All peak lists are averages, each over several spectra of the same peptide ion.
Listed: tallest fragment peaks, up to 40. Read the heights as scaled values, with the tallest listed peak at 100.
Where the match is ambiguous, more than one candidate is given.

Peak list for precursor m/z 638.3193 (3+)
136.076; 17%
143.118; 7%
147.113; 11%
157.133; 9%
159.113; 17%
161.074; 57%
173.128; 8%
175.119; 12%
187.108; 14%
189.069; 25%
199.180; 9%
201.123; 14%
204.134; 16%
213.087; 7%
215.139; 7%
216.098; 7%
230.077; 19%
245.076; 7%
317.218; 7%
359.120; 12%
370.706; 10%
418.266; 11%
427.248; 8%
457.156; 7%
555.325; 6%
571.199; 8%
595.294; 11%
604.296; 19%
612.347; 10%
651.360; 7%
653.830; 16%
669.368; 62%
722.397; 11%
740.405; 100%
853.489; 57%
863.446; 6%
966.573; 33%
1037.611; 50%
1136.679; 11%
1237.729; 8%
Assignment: GMNDEETVALIAGGHTLGK
Chance of being right: 99%
Modified residues: none
Calculated monoisotopic mass: 1911.9360 Da
Bond coverage: 14 of 18
Source protein: Catalase-peroxidase (katG, P13029)
Position in protein: 253-271
Residues whose order the peaks leave open: G1-M2, N3-E6
Identified fragments:
136.076; 17% (n/a)
143.118; 7% (n/a)
147.113; 11% (y1)
157.133; 9% (n/a)
159.113; 17% (y3²⁺)
161.074; 57% (a2)
173.128; 8% (n/a)
175.119; 12% (n/a)
187.108; 14% (y2-NH3)
189.069; 25% (b2)
199.180; 9% (n/a)
201.123; 14% (y4-NH3²⁺)
204.134; 16% (y2)
213.087; 7% (n/a)
215.139; 7% (int. TL)
216.098; 7% (n/a)
230.077; 19% (int. ND)
245.076; 7% (int. DE)
317.218; 7% (y3)
359.120; 12% (int. NDE)
370.706; 10% (y8²⁺)
418.266; 11% (y4)
427.248; 8% (y9²⁺)
457.156; 7% (n/a)
555.325; 6% (y5)
571.199; 8% (n/a)
595.294; 11% (n/a)
604.296; 19% (n/a)
612.347; 10% (y6)
651.360; 7% (y7-H2O)
653.830; 16% (n/a)
669.368; 62% (y7)
722.397; 11% (y8-H2O)
740.405; 100% (y8)
853.489; 57% (y9)
863.446; 6% (n/a)
966.573; 33% (y10)
1037.611; 50% (y11)
1136.679; 11% (y12)
1237.729; 8% (y13)

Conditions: The sample is from Escherichia coli. Fragmented by HCD.